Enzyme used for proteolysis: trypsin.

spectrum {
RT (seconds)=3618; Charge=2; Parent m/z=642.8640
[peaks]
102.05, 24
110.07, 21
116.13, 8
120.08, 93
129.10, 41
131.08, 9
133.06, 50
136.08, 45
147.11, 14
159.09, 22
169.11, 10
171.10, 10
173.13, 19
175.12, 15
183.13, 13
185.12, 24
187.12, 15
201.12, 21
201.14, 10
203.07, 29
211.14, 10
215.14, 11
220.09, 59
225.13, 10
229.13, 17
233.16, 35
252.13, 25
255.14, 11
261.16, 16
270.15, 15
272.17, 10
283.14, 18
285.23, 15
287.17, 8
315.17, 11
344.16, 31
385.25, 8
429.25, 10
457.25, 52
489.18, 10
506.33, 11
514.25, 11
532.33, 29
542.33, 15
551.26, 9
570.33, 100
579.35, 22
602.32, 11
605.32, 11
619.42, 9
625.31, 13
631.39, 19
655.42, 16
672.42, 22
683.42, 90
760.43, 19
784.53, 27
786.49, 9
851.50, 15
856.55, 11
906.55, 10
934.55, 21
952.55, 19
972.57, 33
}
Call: IPM[+15.9949]VLIPATLSN (95%)
Formula: C58H101N13O17S | Error: -1.9 ppm | Matched intensity: 41% | Termini: one end was not made by the enzyme
Peak labels:
y_1 133.06
y_2-NH3 203.07
b_2 211.14
y_2 220.09
int. PAT-H2O 252.13
int. PAT 270.15
y_3-H2O 315.17
int. PM[+15.9949]V 344.16
a_4 429.25
b_4 457.25
b_5-CH4SO 506.33
b_5 570.33
y_6 602.32
b_6-CH4SO 619.42
a_6 655.42
b_6 683.42
b_8 851.50
b_9-H2O 934.55
b_9 952.55